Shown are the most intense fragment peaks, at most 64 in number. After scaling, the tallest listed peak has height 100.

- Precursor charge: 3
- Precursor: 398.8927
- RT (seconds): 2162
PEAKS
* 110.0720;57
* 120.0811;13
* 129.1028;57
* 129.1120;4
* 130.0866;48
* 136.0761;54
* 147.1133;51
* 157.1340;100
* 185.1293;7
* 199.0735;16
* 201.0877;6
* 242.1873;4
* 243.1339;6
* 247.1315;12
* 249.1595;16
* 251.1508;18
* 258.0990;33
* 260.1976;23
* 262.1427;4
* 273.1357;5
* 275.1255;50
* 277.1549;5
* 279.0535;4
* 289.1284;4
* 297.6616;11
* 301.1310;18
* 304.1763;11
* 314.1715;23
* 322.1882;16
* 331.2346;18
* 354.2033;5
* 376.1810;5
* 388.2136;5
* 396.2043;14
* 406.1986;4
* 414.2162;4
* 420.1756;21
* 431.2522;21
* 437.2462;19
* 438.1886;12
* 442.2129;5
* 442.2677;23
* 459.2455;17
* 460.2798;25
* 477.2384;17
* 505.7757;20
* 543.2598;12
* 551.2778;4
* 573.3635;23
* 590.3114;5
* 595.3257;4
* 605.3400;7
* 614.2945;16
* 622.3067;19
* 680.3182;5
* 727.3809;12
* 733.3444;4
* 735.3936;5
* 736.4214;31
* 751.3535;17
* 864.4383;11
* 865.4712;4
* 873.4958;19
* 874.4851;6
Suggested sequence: AIHHYLEALK
Probability correct: 99%
Also possible: -
PTMs: none
Calculated mass: 1193.6557 Da
Mass error: +0.5 ppm
Backbone bonds with an ion: 8 of 9
Protein: Interferon-induced protein with tetratricopeptide repeats 5 (IFIT5, Q13325)
Protein positions: 396-405
Taxon: Homo sapiens
Precursor neutral mass: 1193.656 Da
Order not shown by the fragments: A1-I2
Peak assignments:
ion	m/z
Imm-H	110.0720
y1-H2O	129.1028
y1-NH3	130.0866
Imm-Y	136.0761
y1	147.1133
a2	157.1340
b2	185.1293
internal EA	201.0877
y2-H2O	242.1873
internal LE	243.1339
internal HH-CO	247.1315
internal YL-CO	249.1595
internal IH	251.1508
y2	260.1976
internal HY-CO	273.1357
internal HH	275.1255
internal YL	277.1549
internal HY	301.1310
b3-H2O	304.1763
internal LEA	314.1715
b3	322.1882
y3	331.2346
internal YLE	406.1986
internal HYL	414.2162
a4	431.2522
y7++	437.2462
internal HHY	438.1886
y4-H2O	442.2677
b4	459.2455
y4	460.2798
internal YLEA	477.2384
y8++	505.7757
internal HYLE	543.2598
internal IHHY	551.2778
y5	573.3635
b5	622.3067
b6	735.3936
y6	736.4214
b7	864.4383
y7	873.4958

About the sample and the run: The biological source of the sample is Homo sapiens. Fragmented by HCD.